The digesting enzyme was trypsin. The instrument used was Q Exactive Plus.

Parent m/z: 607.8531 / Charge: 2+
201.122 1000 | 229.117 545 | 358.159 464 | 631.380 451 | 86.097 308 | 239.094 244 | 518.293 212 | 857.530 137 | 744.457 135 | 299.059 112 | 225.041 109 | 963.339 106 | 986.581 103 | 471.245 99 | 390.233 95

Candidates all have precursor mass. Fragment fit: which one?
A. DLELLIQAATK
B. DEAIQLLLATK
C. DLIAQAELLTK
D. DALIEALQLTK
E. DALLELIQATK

A fits best. The counts of b and y ions that match are 9 for A, 0 for B, 2 for C, 0 for D and 0 for E.

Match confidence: confident, 99%
Annotated peaks: immonium L/I 86.10; a2 201.12; b2 229.12; b3 358.16; y4 390.23; b4 471.25; y5 518.29; y6 631.38; y7 744.46; y8 857.53; y9 986.58